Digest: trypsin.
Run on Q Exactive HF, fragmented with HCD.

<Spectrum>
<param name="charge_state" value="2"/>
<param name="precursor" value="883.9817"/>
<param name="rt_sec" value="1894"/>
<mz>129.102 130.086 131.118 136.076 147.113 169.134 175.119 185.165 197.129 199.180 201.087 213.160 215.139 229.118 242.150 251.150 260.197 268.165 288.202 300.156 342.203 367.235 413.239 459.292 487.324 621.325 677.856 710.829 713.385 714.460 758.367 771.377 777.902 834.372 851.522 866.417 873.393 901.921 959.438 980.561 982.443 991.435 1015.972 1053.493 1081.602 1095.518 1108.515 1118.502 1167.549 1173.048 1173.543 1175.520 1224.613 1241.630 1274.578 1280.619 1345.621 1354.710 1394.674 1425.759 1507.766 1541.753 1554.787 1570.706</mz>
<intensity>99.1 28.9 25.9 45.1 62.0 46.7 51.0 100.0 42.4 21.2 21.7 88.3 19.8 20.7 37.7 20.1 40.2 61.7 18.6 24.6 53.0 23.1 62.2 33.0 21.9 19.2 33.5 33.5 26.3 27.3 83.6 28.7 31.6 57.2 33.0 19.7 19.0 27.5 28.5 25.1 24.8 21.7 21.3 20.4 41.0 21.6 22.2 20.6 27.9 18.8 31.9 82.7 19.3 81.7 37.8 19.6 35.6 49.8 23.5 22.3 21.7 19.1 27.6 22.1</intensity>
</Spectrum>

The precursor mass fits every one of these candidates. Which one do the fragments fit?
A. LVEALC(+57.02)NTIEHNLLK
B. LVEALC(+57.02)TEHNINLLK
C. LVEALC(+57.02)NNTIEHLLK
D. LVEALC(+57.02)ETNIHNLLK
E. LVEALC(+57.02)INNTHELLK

LVEALC(+57.02)TEHNINLLK, candidate B. Matched b and y ions stand at 18 for A, 23 for B, 16 for C, 19 for D and 16 for E.

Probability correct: 90%
Peak labels: y1-H2O+ at 129.102; y1-NH3+ at 130.086; y1+ at 147.113; a2+ at 185.165; internal EA at 201.087; b2+ at 213.160; internal VE at 229.118; y2+ at 260.197; internal VEA at 300.156; b3+ at 342.203; b4+ at 413.239; y4+ at 487.324; y10++ at 621.325; y11++ at 677.856; y12++ at 713.385; y6+ at 714.460; y13++ at 777.902; y7+ at 851.522; y8+ at 980.561; b9+ at 1053.493; y9+ at 1081.602; b10+ at 1167.549; y10-NH3+ at 1224.613; y10+ at 1241.630; b11+ at 1280.619; y11+ at 1354.710; b12+ at 1394.674; y12+ at 1425.759; b13+ at 1507.766; y13+ at 1554.787